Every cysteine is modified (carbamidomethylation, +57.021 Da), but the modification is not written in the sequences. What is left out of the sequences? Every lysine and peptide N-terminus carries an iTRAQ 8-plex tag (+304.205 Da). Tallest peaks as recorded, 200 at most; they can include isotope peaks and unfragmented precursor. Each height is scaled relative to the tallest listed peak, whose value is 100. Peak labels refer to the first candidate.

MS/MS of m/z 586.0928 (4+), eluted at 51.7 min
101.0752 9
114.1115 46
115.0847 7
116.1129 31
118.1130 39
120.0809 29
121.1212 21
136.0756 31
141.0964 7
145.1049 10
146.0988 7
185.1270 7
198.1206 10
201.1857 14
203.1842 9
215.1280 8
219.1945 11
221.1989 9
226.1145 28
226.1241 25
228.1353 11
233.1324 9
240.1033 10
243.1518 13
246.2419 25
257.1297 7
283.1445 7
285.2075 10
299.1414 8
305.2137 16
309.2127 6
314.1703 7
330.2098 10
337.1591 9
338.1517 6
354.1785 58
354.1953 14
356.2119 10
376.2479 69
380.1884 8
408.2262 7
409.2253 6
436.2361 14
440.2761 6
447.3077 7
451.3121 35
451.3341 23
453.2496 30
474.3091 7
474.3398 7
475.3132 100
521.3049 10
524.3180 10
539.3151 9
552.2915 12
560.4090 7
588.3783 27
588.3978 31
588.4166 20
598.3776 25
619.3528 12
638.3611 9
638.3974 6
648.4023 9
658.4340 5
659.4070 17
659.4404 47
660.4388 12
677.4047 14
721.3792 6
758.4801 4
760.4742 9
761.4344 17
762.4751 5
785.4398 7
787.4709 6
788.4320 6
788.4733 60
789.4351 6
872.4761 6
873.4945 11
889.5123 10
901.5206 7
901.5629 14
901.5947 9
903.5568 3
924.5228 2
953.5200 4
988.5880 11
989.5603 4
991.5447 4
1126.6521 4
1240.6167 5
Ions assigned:
- 475.31: b2
- 376.25: b1
- 788.47: b5
- 659.44: b4
- 114.11: reporter ion
- 118.11: reporter ion
- 451.31: y1
- 116.11: reporter ion
- 588.40: b3
- 136.08: Y immonium
- 598.38: y2
- 121.12: reporter ion
- 761.43: y3
- 901.56: b6
- 660.44: b4 M+1
- 988.59: y5
- 889.51: y4
- 560.41: a3
- 314.17: int(LAE)
- 872.48: y4-17
- 1126.65: b8
Interpretation: AVLAELPQQVVQYFK
How sure: 99%
Alternatives: none close
Formula: C96[13C]14H177N25[15N]2O28 | Monoisotopic mass: 2340.3667 Da | Matched intensity: 44% | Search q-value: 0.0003 | Protein match: C2 domain-containing protein (CPNE2, A0ABI7VX93) | Position in protein: 548-562 | Taxon: Felis catus | Precursor neutral mass: 2340.342 Da

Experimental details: Source organism: Felis catus. Sample conditions: time: 7 days post-infection. Protein digestion was performed with trypsin. These spectra were measured on TripleTOF 5600.